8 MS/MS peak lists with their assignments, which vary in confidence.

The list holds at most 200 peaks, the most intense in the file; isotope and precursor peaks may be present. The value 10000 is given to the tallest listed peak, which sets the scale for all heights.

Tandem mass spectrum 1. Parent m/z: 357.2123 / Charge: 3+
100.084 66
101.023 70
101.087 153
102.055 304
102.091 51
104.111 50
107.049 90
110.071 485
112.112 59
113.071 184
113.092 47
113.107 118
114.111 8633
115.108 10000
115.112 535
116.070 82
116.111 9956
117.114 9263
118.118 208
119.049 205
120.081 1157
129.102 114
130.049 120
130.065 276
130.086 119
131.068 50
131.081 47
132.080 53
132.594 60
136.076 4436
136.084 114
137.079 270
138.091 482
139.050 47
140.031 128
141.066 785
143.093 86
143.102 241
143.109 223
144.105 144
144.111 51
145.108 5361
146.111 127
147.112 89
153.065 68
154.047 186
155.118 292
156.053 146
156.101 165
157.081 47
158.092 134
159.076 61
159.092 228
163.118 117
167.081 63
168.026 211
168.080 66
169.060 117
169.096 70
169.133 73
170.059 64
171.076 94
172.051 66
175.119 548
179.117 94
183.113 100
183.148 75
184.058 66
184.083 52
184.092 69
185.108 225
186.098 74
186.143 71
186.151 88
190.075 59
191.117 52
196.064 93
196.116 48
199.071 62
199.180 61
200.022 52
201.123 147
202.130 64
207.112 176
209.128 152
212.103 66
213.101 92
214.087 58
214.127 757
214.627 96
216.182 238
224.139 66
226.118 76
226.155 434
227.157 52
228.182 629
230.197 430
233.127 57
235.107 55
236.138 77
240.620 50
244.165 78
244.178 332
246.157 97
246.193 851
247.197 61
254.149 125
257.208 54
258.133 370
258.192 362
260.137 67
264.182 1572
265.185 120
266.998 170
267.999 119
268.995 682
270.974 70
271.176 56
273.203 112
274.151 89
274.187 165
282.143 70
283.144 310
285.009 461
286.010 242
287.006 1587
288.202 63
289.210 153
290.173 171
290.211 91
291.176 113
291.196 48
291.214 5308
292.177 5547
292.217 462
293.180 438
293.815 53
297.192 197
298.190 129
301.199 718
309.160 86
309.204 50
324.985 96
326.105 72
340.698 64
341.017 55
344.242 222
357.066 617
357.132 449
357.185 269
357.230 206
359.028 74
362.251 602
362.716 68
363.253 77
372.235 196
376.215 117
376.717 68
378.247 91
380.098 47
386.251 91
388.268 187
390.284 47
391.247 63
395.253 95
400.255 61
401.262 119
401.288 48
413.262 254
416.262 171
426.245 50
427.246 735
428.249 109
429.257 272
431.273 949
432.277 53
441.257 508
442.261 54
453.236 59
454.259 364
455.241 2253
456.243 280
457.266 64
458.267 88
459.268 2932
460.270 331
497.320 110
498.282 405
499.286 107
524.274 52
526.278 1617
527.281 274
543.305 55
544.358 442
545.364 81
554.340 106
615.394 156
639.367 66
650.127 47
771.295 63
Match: no reliable match

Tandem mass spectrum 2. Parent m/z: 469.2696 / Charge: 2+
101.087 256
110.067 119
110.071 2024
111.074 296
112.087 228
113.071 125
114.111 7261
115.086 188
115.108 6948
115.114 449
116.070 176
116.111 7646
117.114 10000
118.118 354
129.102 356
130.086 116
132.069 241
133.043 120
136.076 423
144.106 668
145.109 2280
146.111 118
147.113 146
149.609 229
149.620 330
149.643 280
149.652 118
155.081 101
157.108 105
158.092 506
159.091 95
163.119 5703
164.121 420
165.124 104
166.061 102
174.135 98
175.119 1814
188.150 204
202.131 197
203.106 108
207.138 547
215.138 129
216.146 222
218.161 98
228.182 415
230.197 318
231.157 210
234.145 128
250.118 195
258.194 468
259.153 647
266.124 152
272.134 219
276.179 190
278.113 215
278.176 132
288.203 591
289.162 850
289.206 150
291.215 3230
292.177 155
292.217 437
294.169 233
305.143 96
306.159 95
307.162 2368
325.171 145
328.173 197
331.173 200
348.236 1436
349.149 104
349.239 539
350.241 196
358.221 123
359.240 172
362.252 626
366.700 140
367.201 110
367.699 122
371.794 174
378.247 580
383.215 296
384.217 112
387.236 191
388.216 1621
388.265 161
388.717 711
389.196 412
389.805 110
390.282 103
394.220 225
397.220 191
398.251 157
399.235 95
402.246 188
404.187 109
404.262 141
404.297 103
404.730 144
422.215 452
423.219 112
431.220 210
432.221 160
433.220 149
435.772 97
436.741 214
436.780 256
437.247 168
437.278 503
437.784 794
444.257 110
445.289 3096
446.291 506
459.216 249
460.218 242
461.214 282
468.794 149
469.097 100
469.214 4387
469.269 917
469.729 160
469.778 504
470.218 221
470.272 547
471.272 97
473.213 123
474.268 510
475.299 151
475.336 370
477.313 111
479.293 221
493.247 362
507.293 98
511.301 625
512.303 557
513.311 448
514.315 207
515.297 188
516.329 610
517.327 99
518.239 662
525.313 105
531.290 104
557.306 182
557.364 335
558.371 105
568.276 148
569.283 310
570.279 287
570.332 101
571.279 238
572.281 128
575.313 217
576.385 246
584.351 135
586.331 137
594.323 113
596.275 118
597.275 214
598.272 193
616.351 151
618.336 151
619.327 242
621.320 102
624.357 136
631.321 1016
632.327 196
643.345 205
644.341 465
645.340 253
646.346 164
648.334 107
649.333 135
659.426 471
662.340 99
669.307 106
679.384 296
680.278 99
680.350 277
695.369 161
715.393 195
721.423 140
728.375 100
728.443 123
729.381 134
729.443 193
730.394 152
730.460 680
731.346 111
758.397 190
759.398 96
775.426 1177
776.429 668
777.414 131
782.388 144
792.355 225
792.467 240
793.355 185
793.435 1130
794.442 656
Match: (itraq4)-GSGFPGK(itraq4) [0.50]
Marked peaks: 291.215 y1, 348.236 y2, 445.289 y3, 202.131 b1, 289.162 b2, 493.247 b4, 328.173 b3-H2O, 174.135 a1, 469.269 prec^2, 145.109 whole tag, 114.111 reporter ion, 115.108 reporter ion, 115.114 reporter ion, 116.111 reporter ion, 117.114 reporter ion, 118.118 reporter ion+i, 146.111 whole tag+i, 292.217 y1+i, 349.239 y2+i, 350.241 y2+2i, 446.291 y3+i

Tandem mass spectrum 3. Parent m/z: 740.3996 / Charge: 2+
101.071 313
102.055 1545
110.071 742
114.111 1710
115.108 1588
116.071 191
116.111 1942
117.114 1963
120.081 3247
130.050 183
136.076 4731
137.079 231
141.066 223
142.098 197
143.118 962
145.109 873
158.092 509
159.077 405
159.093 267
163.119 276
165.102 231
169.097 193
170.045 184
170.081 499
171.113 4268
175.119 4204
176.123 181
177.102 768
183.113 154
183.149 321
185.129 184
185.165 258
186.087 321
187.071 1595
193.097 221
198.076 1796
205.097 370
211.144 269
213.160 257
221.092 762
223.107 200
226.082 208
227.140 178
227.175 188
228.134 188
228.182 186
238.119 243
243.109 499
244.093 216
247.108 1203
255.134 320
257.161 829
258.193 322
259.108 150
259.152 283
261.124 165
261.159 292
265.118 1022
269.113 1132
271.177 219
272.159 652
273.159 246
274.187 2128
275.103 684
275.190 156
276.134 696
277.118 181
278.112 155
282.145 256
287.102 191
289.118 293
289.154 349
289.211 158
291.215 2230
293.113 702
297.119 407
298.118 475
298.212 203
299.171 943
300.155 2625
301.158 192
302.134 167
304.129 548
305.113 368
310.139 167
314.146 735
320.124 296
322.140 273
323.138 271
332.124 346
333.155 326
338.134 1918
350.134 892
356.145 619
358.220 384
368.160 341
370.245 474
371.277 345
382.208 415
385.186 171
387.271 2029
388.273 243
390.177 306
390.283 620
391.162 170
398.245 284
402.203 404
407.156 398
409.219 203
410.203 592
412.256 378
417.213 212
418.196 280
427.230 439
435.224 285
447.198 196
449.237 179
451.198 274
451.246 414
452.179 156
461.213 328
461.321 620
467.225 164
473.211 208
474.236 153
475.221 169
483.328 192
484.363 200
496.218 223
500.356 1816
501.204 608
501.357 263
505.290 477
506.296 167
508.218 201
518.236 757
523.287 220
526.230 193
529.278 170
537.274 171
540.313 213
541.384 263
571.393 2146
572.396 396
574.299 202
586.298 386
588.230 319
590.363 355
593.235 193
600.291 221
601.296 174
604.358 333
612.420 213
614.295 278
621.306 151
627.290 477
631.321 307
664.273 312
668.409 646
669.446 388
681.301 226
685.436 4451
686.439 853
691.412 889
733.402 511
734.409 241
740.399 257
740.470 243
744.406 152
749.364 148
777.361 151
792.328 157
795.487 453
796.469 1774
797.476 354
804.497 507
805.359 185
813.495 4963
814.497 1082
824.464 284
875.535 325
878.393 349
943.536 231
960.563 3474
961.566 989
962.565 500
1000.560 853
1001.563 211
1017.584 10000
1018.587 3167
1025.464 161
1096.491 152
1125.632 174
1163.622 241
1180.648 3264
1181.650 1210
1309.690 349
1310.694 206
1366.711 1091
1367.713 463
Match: unidentified

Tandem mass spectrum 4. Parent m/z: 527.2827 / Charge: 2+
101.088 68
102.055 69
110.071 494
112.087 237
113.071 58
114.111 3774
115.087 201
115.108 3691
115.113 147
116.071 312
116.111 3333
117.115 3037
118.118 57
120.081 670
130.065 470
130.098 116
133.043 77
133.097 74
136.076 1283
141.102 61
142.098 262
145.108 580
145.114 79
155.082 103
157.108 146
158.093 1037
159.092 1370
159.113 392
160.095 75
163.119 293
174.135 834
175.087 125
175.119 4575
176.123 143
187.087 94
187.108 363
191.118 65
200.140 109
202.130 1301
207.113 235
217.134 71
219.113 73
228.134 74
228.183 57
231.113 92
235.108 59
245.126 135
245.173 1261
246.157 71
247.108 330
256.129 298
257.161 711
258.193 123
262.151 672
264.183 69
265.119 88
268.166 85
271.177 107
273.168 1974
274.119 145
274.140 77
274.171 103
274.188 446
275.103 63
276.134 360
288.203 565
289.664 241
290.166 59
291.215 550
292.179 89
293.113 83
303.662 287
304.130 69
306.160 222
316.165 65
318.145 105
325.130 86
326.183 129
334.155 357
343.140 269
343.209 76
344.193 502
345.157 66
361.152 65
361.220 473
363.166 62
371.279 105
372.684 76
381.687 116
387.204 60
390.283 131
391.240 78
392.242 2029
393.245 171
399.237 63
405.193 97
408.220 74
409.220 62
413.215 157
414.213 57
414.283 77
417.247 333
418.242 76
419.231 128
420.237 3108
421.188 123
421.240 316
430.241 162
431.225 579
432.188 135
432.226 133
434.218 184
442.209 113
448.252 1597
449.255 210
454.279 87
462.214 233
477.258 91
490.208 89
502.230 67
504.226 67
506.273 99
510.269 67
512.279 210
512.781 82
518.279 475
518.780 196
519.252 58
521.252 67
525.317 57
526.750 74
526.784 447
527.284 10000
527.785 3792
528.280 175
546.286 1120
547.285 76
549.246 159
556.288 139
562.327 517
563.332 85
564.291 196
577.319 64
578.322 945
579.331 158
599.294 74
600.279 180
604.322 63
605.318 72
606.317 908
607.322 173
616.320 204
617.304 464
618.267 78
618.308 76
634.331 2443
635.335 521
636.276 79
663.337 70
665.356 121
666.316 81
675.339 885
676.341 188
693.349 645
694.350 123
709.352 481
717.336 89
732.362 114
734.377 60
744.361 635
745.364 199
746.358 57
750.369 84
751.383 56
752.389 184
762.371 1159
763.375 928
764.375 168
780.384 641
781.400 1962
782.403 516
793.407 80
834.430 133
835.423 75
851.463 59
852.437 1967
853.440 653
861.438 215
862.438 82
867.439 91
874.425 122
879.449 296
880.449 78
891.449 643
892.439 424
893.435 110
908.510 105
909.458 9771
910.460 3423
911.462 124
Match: (itraq4)-GAFWSSVR [0.90]
Mass error: -1.6 ppm | Bond coverage: 7 of 7
Marked peaks: 175.119 y1, 274.188 y2, 361.220 y3, 448.252 y4, 634.331 y5, 781.400 y6, 852.437 y7, 202.130 b1, 273.168 b2, 420.237 b3, 606.317 b4, 693.349 b5, 780.384 b6, 879.449 b7, 157.108 y1-H2O, 158.093 y1-NH3, 257.161 y2-NH3, 343.209 y3-H2O, 344.193 y3-NH3, 430.241 y4-H2O, 431.225 y4-NH3, 616.320 y5-H2O, 617.304 y5-NH3, 834.430 y7-H2O, 675.339 b5-H2O, 762.371 b6-H2O, 861.438 b7-H2O, 174.135 a1, 245.173 a2, 392.242 a3, 578.322 a4, 665.356 a5, 752.389 a6, 518.279 prec-H2O^2, 527.284 prec^2, 159.113 int(SV-CO), 187.108 int(SV), 191.118 int(AF-CO), 219.113 int(AF), 256.129 int(SSV-H2O), 274.119 int(WS), 274.140 int(SSV), 306.160 int(FW-CO), 334.155 int(FW), 343.140 int(WSS-H2O), 361.152 int(WSS), 405.193 int(AFW), 421.188 int(FWS), 112.087 imm R-NH3, 120.081 imm F, 159.092 imm W, 145.108 whole tag, 114.111 reporter ion, 115.108 reporter ion, 115.113 reporter ion, 116.111 reporter ion, 117.115 reporter ion, 118.118 reporter ion+i, 160.095 imm W+i, 176.123 y1+i, 274.171 b2+i, 393.245 a3+i, 421.240 b3+i, 432.226 y4-NH3+i, 449.255 y4+i, 518.780 prec-H2O^2+i, 527.785 prec^2+i, 579.331 a4+i, 607.322 b4+i, 618.308 y5-NH3+i, 635.335 y5+i, 676.341 b5-H2O+i, 694.350 b5+i, 763.375 b6-H2O+i, 764.375 b6-H2O+2i, 782.403 y6+i, 853.440 y7+i, 862.438 b7-H2O+i, 880.449 b7+i

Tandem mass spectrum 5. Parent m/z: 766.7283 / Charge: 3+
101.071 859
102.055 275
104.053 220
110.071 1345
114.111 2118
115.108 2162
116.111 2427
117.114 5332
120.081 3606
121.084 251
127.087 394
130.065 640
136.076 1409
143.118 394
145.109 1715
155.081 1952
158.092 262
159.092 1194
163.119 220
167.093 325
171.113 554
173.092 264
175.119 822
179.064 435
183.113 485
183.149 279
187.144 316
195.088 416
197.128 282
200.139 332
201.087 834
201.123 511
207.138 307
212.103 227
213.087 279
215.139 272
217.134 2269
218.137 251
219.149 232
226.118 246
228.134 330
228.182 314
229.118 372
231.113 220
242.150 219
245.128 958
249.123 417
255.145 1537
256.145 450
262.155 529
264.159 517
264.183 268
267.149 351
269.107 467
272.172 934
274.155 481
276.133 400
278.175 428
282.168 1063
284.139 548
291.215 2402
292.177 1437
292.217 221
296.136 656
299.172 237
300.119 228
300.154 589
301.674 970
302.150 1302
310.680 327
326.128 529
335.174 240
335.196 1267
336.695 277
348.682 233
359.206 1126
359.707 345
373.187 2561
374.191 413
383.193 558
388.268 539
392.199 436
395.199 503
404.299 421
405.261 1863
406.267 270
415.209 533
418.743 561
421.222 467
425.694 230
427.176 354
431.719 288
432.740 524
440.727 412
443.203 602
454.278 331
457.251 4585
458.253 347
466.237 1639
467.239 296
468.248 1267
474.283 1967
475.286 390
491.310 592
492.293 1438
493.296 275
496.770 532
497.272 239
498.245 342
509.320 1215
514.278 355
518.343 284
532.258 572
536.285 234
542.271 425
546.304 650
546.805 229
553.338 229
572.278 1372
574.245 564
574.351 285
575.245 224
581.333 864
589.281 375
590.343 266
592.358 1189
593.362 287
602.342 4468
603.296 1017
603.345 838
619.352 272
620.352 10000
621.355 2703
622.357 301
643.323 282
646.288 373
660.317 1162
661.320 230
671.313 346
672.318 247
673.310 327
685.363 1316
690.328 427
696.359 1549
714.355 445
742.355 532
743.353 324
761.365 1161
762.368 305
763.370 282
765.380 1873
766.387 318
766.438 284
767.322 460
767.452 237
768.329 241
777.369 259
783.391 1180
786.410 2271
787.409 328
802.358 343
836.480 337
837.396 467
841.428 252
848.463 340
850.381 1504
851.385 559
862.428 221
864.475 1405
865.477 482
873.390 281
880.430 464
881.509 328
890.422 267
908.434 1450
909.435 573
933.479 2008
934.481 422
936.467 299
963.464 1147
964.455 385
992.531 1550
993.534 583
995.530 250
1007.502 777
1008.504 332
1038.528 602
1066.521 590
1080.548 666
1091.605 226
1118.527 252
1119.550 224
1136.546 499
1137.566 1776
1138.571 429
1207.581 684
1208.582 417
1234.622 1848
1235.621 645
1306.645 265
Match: unknown

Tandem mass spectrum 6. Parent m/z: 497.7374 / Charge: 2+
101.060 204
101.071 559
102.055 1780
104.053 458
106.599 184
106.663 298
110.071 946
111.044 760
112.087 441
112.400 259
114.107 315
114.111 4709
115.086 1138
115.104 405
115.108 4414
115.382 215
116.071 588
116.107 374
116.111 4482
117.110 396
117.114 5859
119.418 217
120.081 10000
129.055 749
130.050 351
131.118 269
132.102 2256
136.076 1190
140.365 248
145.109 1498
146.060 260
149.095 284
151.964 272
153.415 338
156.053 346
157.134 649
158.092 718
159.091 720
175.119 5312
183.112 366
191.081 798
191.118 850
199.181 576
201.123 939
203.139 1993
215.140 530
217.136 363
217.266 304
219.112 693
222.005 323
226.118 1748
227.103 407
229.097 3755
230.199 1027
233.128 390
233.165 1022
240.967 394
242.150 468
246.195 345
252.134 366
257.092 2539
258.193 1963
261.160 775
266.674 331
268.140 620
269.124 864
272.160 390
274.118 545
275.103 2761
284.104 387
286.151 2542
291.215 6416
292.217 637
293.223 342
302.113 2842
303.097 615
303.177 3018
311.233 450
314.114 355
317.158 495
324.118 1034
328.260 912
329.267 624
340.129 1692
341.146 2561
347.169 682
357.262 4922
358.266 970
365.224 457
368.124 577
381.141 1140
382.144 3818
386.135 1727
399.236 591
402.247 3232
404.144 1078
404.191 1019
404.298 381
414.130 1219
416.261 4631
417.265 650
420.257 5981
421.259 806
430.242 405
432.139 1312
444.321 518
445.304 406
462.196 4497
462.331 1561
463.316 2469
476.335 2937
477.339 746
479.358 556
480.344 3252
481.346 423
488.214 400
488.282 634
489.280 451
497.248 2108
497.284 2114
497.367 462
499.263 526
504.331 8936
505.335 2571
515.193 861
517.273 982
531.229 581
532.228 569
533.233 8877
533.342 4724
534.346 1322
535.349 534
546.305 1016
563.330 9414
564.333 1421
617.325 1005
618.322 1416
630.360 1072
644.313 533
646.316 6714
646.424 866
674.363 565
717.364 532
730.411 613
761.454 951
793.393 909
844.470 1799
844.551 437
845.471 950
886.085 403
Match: (ac)-MEEFLQR [0.70]
Marked peaks: 175.119 y1, 303.177 y2, 416.261 y3, 563.330 y4, 303.097 b2, 432.139 b3, 158.092 y1-NH3, 286.151 y2-NH3, 399.236 y3-NH3, 546.305 y4-NH3, 674.363 y5-H2O, 414.130 b3-H2O, 275.103 a2, 404.144 a3, 101.071 imm Q, 102.055 imm E, 104.053 imm M, 112.087 imm R-NH3, 120.081 imm F, 114.107 reporter ion, 114.111 reporter ion, 115.104 reporter ion, 115.108 reporter ion, 116.107 reporter ion, 116.111 reporter ion, 117.110 reporter ion, 117.114 reporter ion, 417.265 y3+i, 564.333 y4+i

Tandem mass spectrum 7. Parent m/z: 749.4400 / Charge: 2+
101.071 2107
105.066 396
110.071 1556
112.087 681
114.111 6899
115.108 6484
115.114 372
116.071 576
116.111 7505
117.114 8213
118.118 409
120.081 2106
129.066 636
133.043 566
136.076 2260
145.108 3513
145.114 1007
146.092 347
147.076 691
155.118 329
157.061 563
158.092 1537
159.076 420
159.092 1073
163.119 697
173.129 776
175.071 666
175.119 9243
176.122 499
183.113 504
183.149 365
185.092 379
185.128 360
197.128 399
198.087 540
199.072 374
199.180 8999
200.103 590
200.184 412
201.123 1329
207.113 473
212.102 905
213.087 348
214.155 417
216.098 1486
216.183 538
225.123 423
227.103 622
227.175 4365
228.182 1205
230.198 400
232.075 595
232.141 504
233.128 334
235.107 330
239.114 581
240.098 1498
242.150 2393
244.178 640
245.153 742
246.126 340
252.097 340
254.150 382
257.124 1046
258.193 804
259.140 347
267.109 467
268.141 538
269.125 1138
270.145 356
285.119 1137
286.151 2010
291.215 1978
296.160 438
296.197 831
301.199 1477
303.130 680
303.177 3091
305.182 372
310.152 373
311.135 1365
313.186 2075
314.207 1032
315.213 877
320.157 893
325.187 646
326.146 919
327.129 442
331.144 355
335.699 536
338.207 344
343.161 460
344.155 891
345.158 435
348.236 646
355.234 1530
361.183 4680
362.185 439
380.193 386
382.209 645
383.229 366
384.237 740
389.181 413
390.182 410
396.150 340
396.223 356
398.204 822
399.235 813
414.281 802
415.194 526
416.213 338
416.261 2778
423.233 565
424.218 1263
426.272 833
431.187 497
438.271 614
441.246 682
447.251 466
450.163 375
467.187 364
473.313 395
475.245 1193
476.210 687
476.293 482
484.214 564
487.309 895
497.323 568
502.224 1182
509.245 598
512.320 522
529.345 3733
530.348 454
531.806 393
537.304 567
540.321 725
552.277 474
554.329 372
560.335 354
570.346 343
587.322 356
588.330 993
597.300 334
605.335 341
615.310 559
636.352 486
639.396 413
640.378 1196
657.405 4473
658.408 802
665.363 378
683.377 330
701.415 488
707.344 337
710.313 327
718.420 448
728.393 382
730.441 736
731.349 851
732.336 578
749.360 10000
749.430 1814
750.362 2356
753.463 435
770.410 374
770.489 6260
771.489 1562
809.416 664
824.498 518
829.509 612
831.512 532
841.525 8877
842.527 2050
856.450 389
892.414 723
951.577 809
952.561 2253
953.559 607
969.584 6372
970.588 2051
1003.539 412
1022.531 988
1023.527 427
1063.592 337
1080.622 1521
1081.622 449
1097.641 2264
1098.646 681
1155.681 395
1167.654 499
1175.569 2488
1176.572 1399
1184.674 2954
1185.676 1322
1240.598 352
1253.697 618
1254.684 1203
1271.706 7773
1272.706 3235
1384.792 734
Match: unidentified

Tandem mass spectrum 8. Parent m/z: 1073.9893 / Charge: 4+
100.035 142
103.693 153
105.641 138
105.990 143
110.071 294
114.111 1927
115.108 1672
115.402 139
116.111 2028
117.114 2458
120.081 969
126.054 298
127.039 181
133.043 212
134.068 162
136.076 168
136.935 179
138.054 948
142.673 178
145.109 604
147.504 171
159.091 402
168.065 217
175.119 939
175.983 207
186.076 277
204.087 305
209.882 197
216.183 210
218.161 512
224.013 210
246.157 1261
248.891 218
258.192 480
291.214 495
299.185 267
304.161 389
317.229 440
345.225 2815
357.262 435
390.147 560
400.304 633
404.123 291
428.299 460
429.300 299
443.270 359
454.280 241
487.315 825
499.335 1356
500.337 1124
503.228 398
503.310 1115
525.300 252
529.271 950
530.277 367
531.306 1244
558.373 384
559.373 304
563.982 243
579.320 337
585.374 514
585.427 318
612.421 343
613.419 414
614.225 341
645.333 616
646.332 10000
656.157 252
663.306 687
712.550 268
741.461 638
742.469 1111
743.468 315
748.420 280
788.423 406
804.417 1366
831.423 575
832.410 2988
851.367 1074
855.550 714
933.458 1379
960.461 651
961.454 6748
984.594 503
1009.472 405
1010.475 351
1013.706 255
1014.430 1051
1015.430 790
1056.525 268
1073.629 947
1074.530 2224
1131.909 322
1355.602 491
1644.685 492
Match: unassigned

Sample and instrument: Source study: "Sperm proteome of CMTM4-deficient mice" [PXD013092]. The sample derives from Mus musculus. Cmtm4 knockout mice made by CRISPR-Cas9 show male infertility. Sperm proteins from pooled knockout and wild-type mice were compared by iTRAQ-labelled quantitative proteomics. Conditions of this sample: material: sperm; itraq mix: Cmtm4 knockout and wild type. The sample was digested using trypsin. Instrument for these spectra: Q Exactive.